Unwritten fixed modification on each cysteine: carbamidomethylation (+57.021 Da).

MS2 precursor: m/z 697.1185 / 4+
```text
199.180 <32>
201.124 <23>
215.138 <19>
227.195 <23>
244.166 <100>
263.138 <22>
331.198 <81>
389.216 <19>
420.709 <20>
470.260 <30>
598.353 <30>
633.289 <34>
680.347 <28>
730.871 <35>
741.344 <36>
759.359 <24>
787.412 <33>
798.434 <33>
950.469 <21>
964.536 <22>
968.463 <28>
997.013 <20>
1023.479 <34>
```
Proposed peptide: TALEDAASVAGLLITTEAM[+15.9949]IAEKPEPK
Est. probability: 0.90
PTMs: oxidation on M19; Chemical formula: C121H205N29O43S; Theoretical neutral mass: 2784.4467 Da; Precursor error: -0.6 ppm; Matched intensity: 56%; Bond coverage: 9 of 26; Protein match: Chaperonin GroEL (groEL1, A1B877); Protein positions: 503-529; Organism: Paracoccus denitrificans; Precursor neutral mass: 2784.445 Da
Interpreted peaks:
* 215.138 = IT internal
* 244.166 = y2
* 470.260 = y4
* 598.353 = y5
* 680.347 = y12^2
* 730.871 = y13^2
* 741.344 = b8-18
* 759.359 = b8
* 787.412 = y14^2
* 798.434 = y7
* 964.536 = y18^2
* 968.463 = b11-18

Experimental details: Sample organism: Paracoccus denitrificans PD1222. The sample: strain: PD1222; material: cells; time: mid-exponential phase; extract: SDS lysate, tryptic peptides (SP3). Peptides were produced with trypsin as the protease. Measured on Q Exactive.